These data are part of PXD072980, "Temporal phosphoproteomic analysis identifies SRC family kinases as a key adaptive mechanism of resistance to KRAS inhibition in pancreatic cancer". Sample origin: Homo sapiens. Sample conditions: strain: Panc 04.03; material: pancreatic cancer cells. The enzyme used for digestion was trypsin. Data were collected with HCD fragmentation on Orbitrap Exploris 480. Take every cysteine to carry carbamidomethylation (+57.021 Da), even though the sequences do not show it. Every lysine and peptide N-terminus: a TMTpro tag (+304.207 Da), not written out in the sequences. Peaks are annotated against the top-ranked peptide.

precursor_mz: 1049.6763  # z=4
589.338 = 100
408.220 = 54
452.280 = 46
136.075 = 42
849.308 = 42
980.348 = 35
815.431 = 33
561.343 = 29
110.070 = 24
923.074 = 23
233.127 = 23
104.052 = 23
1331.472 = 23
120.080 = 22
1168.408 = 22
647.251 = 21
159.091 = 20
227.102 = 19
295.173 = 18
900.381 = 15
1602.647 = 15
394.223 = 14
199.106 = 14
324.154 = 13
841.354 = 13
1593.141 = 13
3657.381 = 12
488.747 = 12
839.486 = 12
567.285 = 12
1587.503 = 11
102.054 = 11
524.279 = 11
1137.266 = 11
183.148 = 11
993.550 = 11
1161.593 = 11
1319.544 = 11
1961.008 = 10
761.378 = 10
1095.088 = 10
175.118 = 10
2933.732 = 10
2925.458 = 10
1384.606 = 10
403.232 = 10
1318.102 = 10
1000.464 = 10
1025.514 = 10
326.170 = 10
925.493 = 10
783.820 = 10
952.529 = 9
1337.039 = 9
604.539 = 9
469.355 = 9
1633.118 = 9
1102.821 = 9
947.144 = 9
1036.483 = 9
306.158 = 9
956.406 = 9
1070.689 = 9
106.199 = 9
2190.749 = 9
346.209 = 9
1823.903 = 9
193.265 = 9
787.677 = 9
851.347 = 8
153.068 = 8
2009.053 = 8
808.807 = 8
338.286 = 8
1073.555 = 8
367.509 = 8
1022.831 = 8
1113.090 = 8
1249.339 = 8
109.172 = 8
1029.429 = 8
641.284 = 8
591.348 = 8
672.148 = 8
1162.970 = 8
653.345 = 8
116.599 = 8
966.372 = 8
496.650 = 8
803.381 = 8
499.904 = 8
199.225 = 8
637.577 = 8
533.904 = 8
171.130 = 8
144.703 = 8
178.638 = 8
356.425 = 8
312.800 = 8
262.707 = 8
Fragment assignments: [(175.118, "y1"), (647.251, "y5"), (849.308, "y7"), (980.348, "y8"), (1168.408, "y10"), (1331.472, "y11"), (452.280, "b1"), (589.338, "b2"), (295.173, "b2++"), (815.431, "b4"), (408.220, "b4++"), (841.354, "b18+++"), (561.343, "a2"), (324.154, "int PEP"), (102.054, "Imm-E"), (104.052, "Imm-M"), (110.070, "Imm-H"), (120.080, "Imm-F"), (136.075, "Imm-Y")]
Top hit: FHPEPYGLEDDQRSMGY[Phospho]DDLDYGMMSDY[Phospho]GTAR
Conf.: toss-up, 45%
Alternatives: FHPEPY[Phospho]GLEDDQRSMGYDDLDYGMMSDY[Phospho]GTAR (toss-up, 40%)
The peaks do not settle the modification site.